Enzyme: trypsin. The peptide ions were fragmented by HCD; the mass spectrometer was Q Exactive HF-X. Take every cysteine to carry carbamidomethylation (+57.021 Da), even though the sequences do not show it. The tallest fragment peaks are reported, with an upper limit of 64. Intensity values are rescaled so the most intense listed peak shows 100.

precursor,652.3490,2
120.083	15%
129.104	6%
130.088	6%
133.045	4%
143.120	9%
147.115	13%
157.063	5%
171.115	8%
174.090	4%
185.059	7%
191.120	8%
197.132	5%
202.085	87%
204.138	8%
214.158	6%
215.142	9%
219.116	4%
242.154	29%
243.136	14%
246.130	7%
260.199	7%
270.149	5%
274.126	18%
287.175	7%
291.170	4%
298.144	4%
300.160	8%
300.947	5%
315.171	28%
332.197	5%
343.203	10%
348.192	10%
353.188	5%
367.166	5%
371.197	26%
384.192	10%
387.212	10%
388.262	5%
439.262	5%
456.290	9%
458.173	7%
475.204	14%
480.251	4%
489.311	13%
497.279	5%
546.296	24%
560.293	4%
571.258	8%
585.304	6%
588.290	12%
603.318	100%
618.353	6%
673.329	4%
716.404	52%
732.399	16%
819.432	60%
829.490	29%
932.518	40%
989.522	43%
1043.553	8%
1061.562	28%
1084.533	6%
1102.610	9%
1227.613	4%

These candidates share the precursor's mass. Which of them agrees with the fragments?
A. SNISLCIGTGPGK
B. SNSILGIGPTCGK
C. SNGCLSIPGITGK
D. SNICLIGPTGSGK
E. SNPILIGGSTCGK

Choose D, SNICLIGPTGSGK. Count the b and y ions that match: 6 for A, 4 for B, 4 for C, 14 for D and 4 for E.

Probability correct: 0.99
Interpreted peaks: 147.12: y1, 204.14: y2, 291.17: y3, 348.19: y4, 546.30: y6, 603.32: y7, 716.40: y8, 829.49: y9, 989.52: y10, 1102.61: y11, 202.09: b2, 315.17: b3, 475.20: b4, 588.29: b5, 129.10: y1-H2O, 130.09: y1-NH3, 585.30: y7-H2O, 185.06: b2-NH3, 298.14: b3-NH3, 458.17: b4-NH3, 571.26: b5-NH3, 174.09: a2, 287.18: a3, 560.29: a5, 143.12: int. IG-CO, 171.12: int. IG, 246.13: int. IC-CO, 274.13: int. IC, 387.21: int. ICL, 133.05: immonium C(cam)